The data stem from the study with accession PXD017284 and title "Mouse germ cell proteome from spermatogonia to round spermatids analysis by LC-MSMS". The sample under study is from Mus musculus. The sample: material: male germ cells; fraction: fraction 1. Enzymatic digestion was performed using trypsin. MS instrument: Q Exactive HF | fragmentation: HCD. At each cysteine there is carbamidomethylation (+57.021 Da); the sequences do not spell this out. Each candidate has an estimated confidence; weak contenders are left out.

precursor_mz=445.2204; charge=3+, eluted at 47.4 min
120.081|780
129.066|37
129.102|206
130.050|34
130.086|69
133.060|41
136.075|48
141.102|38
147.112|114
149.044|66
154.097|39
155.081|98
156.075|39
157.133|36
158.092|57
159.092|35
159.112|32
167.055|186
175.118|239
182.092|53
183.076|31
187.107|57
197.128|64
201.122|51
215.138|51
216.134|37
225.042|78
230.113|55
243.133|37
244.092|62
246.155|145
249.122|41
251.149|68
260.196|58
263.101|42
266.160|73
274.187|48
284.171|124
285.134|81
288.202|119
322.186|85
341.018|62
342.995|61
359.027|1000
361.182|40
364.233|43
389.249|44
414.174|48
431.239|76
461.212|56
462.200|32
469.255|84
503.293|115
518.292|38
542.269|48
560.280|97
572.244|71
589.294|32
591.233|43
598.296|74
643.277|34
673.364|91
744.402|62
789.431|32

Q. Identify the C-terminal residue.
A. K = lysine.

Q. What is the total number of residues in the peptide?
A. 11 residues long.

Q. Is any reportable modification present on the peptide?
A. No modifications to list.

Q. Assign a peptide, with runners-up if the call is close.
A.
  QAFDQALEFHK | high

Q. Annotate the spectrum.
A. Imm-F 120.081 | y1-H2O 129.102 | y2 284.171 | y1 147.112 | y4 560.280 | y5 673.364 | y3 431.239 | y2-H2O 266.160 | b5-H2O 572.244 | y1-NH3 130.086 | y6 744.402 | b2-H2O 182.092 | y4-H2O 542.269 | int. EFH 414.174 | b6-H2O 643.277 | b4 462.200 | b2-NH3 183.076